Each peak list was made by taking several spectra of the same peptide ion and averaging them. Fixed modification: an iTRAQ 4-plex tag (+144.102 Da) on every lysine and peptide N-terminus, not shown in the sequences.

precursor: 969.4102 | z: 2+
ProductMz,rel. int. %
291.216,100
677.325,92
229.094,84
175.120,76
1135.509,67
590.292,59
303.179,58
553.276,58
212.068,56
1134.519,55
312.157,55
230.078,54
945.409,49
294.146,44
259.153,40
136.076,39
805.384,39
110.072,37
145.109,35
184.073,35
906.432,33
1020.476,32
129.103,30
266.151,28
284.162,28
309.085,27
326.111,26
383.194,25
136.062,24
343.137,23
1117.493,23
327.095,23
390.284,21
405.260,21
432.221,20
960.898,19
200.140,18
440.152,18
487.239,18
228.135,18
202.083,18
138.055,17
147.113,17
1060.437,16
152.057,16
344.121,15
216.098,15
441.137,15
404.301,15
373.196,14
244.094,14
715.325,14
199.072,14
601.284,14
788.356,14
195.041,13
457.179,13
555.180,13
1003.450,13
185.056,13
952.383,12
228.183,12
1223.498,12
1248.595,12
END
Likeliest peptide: NNNNNYDNYDNTYR
Certainty: 99%
Runners-up: n/a
Modifications: only the fixed ones
Elemental formula: C77[13C]3H112N25[15N]O31
Matched intensity: 21%
Bond coverage: 9 of 13
Peak assignments: y1 (175.12), y4 (553.28), y7 (945.41), y8 (1060.44), y9 (1223.50), b1 (259.15), b2 (373.20), b3 (487.24), b4 (601.28), b5 (715.33), p-17^2+ (960.90), imm(Y) (136.08), whole tag (145.11)

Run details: The sample is from Plasmodium falciparum. Fragmentation technique: HCD.